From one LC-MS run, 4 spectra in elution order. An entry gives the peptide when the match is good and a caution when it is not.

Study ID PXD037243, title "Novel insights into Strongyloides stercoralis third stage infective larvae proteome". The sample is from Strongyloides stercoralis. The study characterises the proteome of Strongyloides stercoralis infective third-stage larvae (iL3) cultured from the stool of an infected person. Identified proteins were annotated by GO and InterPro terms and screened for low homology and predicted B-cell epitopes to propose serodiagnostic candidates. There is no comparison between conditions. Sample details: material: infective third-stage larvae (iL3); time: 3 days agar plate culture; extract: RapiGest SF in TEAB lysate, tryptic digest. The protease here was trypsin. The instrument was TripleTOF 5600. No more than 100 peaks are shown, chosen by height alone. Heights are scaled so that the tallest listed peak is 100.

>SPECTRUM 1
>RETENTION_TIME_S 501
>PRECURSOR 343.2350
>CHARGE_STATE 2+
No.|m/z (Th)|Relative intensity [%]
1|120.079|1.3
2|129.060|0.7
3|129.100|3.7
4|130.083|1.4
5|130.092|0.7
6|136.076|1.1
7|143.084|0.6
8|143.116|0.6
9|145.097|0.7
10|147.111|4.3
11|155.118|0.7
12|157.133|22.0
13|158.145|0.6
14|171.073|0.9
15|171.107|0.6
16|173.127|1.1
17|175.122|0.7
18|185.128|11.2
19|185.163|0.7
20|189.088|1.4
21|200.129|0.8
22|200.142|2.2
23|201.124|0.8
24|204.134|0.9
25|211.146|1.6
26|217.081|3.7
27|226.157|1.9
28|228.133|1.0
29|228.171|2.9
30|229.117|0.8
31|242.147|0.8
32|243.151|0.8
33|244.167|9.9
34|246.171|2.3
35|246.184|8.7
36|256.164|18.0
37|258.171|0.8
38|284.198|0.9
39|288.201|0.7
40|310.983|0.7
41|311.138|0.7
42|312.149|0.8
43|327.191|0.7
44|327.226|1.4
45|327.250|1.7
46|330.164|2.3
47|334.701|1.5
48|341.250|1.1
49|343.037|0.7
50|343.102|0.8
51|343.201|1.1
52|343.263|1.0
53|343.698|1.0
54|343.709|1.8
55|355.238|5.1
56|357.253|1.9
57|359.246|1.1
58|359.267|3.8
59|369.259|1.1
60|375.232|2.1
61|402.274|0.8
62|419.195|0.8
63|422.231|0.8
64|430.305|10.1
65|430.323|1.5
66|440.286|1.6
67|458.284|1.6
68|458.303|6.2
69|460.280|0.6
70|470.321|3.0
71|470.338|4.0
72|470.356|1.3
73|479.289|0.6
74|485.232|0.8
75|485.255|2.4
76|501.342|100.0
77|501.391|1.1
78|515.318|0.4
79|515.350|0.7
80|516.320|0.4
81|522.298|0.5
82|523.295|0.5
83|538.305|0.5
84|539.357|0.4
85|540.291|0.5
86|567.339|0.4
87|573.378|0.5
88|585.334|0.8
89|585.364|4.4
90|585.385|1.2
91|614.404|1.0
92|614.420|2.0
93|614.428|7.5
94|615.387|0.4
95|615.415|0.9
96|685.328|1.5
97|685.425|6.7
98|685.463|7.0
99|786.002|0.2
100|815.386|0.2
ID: ALAAIVK, probability 95%
Modifications: none
Chemical formula: C32H60N8O8
Theoretical neutral mass: 684.4534 Da
Bond coverage: 6 of 6
Source protein: Electron transfer flavoprotein subunit beta (A0A0K0E0Z0)
Position in protein: 104-110
Observed mass: 684.455 Da
Residues whose order the peaks leave open: none
Peak labels: 129.100: y1-H2O | 147.111: y1 | 157.133: a2 | 185.128: b2 | 228.171: a3 | 246.184: y2 | 256.164: b3 | 284.198: AIV internal | 359.267: y3 | 430.305: y4 | 440.286: b5 | 501.342: y5 | 539.357: b6 | 614.420: y6 | 685.463: precursor

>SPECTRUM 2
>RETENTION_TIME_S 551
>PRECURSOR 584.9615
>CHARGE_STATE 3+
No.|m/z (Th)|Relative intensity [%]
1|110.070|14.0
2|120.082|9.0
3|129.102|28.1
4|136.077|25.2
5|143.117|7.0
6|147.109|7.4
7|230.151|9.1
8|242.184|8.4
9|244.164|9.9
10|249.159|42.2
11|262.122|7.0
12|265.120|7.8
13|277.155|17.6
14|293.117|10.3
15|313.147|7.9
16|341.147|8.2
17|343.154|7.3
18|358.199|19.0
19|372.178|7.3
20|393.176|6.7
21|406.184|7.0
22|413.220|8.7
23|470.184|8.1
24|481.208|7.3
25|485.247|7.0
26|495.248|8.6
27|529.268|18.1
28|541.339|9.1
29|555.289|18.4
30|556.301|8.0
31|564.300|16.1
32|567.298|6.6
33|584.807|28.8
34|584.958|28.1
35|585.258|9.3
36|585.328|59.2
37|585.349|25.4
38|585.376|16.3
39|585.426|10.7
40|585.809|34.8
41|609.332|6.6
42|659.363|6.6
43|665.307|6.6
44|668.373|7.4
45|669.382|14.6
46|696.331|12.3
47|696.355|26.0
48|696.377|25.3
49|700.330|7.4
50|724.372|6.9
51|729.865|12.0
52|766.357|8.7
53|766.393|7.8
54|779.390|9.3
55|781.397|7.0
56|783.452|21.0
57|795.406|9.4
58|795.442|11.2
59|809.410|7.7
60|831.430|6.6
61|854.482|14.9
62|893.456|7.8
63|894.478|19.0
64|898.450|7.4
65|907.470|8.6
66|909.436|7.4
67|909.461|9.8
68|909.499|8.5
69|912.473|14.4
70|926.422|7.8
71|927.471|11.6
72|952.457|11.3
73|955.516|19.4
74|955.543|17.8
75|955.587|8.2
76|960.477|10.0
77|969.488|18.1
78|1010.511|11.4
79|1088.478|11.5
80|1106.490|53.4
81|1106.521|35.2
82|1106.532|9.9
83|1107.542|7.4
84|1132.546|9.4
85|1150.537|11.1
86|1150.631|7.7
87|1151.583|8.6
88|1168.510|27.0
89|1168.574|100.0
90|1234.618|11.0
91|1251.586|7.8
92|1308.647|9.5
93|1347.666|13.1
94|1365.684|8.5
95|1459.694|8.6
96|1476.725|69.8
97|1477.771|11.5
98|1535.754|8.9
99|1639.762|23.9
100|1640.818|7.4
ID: LYELKPGDASDTASASK, probability 80%; or something unlisted, probability 20%
Observed mass: 1751.863 Da
Peak labels: 129.102: y1-H2O | 136.077: imm(Y) | 249.159: a2 | 277.155: b2 | 341.147: PGDA internal | 485.247: b9-H2O^2 | 529.268: b10-NH3^2 | 564.300: y6 | 584.958: precursor^3 | 729.865: y15-H2O^2 | 766.357: y8 | 783.452: b7-H2O | 898.450: b8-H2O | 969.488: b9-H2O | 1088.478: y12-H2O | 1106.490: y12 | 1347.666: y14 | 1459.694: y15-NH3 | 1476.725: y15 | 1639.762: y16

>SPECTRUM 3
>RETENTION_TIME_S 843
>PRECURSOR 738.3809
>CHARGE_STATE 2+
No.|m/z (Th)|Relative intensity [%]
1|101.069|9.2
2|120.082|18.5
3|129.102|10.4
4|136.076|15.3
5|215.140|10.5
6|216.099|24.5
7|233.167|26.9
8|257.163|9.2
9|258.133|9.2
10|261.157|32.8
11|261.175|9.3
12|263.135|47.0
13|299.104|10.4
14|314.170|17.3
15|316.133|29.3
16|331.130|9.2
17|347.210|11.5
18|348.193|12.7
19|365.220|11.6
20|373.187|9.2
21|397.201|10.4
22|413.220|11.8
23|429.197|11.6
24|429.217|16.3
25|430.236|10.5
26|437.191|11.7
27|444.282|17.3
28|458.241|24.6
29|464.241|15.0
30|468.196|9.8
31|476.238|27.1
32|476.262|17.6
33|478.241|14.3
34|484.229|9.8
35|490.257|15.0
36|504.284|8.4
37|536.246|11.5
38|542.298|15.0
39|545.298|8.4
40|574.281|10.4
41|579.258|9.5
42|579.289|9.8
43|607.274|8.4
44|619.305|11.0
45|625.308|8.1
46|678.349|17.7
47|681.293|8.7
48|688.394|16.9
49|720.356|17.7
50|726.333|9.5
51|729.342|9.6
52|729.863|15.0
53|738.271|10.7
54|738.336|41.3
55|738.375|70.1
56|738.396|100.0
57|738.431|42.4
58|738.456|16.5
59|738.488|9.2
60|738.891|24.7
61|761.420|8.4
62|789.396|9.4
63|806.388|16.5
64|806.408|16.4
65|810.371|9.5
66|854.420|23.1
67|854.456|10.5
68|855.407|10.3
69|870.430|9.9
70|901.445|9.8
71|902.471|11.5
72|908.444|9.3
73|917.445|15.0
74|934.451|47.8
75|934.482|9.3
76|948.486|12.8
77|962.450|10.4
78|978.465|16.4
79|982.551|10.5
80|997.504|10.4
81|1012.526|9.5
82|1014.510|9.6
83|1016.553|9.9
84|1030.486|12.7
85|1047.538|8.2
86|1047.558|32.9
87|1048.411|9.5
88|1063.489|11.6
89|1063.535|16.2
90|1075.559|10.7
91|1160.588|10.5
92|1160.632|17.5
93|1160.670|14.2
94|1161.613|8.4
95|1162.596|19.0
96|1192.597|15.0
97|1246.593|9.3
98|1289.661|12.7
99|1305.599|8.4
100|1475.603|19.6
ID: WELLQQVDTSTR, probability 90%
Modifications: none
Chemical formula: C64H102N18O22
Theoretical neutral mass: 1474.7416 Da
Bond coverage: 7 of 11
Source protein: Keratin, type II cytoskeletal 1 (KRT1, P04264)
Position in protein: 212-223
Observed mass: 1474.747 Da
Residues whose order the peaks leave open: V7-D8, T9-R12
Peak labels: 316.133: b2 | 429.217: b3 | 464.241: y4 | 542.298: b4 | 678.349: y6 | 729.863: precursor-NH3^2 | 806.408: y7 | 917.445: y8-NH3 | 934.451: y8 | 1012.526: b8 | 1047.538: y9 | 1160.632: y10 | 1289.661: y11

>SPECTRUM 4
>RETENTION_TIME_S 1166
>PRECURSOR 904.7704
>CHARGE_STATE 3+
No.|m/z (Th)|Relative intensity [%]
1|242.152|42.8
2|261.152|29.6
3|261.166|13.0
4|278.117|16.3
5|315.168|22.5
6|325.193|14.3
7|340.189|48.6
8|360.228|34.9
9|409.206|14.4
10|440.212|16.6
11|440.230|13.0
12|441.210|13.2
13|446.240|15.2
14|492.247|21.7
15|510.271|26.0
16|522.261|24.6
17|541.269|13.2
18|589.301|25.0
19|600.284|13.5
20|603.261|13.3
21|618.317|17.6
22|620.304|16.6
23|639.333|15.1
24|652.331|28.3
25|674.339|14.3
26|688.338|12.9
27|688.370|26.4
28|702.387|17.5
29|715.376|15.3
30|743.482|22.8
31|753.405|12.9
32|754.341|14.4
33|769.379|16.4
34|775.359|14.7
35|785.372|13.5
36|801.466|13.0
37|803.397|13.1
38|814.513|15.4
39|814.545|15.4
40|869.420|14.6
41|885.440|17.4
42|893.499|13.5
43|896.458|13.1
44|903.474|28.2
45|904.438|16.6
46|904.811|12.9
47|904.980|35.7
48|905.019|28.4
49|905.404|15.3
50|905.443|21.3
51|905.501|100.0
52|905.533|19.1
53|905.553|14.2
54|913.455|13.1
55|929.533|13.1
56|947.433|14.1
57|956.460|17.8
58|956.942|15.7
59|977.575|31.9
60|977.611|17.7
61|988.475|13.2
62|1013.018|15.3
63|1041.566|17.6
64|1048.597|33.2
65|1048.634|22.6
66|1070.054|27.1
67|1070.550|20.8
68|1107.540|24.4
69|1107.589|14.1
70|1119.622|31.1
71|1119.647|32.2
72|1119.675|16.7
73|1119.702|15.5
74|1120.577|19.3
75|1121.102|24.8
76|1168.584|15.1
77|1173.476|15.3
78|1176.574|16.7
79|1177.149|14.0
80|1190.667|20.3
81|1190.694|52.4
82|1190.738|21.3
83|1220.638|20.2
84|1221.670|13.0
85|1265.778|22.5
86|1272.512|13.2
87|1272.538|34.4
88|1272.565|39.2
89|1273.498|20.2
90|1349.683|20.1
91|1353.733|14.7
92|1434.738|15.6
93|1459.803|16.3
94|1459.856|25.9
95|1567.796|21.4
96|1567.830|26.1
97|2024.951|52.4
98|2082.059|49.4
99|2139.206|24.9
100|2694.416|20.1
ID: unknown
Observed mass: 2711.289 Da